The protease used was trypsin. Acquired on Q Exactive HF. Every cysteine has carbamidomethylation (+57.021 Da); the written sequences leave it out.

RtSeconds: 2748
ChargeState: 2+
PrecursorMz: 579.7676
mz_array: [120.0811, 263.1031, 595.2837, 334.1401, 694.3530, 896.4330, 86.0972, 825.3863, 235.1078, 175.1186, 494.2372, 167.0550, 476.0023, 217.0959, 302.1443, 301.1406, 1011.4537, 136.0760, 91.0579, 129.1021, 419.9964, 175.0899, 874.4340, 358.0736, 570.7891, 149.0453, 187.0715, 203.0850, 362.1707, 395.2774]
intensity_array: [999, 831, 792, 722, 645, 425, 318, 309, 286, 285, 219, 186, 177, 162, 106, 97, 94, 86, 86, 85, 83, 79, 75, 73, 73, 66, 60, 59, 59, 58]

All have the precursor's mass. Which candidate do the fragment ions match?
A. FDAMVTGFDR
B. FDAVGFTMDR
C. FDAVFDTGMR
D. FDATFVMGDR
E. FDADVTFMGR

FDAMVTGFDR, choice A. Ion matches (b and y): 9 for A, 6 for B, 6 for C, 6 for D and 6 for E.

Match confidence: 0.99
Identified fragments: 120.08 = immonium F | 175.09 = internal AM-CO | 175.12 = y1 | 187.07 = internal DA | 203.09 = internal AM | 235.11 = a2 | 263.10 = b2 | 334.14 = b3 | 494.24 = y4 | 595.28 = y5 | 694.35 = y6 | 825.39 = y7 | 896.43 = y8 | 1011.45 = y9